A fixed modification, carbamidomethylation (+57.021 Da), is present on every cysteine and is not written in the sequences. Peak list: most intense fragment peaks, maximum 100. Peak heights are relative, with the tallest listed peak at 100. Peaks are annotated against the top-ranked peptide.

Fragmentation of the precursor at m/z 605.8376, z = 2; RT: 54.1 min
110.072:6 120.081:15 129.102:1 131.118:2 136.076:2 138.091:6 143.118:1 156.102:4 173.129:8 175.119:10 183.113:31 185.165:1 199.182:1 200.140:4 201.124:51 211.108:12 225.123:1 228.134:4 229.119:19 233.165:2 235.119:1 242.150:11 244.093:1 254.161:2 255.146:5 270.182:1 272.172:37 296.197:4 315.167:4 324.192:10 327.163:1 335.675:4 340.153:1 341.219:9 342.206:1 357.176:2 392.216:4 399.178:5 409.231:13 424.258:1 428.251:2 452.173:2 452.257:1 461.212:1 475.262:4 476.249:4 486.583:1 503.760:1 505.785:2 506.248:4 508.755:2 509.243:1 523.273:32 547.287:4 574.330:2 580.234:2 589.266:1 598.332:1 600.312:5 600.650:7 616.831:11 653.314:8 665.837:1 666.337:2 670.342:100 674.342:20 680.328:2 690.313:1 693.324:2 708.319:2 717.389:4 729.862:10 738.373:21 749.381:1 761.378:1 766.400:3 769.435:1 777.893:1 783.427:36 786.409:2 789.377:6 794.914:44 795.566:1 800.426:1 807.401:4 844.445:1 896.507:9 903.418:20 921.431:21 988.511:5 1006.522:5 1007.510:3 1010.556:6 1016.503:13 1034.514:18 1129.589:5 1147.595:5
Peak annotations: imm H = 110.072; imm F = 120.081; a2 = 173.129; y1 = 175.119; b2-H2O = 183.113; internal-NL-CO = 200.140; b2 = 201.124; internal-NL = 228.134; internal-HP = 235.119; y2-H2O = 254.161; y2-NH3 = 255.146; y2 = 272.172; b3 = 315.167; y5-NH3^2 = 327.163; y5^2 = 335.675; internal-NLL = 341.219; y6^2 = 392.216; internal-FNH = 399.178; y3 = 409.231; b4 = 428.251; y8^2 = 505.785; y4-NH3 = 506.248; y4 = 523.273; y5-NH3 = 653.314; y5 = 670.342; y6-NH3 = 766.400; y6 = 783.427; y7 = 896.507; y8 = 1010.556
Best hit: TVNLLFNHPR (firm)
Calculated monoisotopic mass: 1209.6618 Da; Bond coverage: 8 of 9; Protein match: Protocadherin-12 (PCDH12, Q9NPG4); Position in protein: 845-854; Species: Homo sapiens; Order not shown by the fragments: T1-V2

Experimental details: The sample comes from Homo sapiens. Fragmentation was done with HCD.